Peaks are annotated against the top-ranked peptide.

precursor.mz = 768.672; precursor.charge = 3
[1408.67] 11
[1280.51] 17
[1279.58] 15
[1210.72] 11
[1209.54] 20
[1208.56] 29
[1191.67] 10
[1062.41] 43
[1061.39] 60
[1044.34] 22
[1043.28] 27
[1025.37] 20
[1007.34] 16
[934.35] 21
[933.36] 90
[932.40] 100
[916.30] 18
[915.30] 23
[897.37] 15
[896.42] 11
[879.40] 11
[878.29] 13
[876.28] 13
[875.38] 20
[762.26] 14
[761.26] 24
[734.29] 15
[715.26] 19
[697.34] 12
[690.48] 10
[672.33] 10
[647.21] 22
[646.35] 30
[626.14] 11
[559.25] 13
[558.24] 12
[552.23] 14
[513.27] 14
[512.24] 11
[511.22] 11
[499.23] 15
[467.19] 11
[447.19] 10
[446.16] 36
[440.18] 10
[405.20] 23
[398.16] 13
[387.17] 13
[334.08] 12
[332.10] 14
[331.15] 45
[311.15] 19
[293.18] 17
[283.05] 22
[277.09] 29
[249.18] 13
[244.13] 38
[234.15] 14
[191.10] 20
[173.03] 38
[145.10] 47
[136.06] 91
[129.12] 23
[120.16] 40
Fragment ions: 120.16 [imm(F)], 129.12 [y1-18], 136.06 [imm(Y)], 145.10 [a2], 173.03 [b2], 244.13 [y2], 331.15 [y3], 405.20 [b4-18], 446.16 [y4], 447.19 [y4+i], 513.27 [b8(2+)], 558.24 [a5], 559.25 [y5], 646.35 [y6], 715.26 [b12(2+) or b6-18], 761.26 [y7], 762.26 [y7+i], 875.38 [y8], 876.28 [y8+i], 878.29 [b7-18], 896.42 [b7], 932.40 [y9], 1007.34 [b8-18], 1025.37 [b8], 1061.39 [y10], 1062.41 [y10+i], 1208.56 [y11], 1209.54 [y11+i], 1279.58 [y12], 1408.67 [y13]
Match: TAYSYFYEAFEGNDSIDSPK, 99%
Modified residues: none
Matched intensity: 60%
Cleavages seen: 13 of 19
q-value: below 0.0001

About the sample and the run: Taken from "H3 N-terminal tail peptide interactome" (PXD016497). The sample was obtained from Xenopus laevis. Experimental condition: material: egg extract; extract: biotinylated H3.3 N-terminal tail peptide pull-down, streptavidin beads. Cleaved with trypsin. These are HCD spectra acquired on Orbitrap Fusion. Fragment m/z values are accurate only to about 0.5.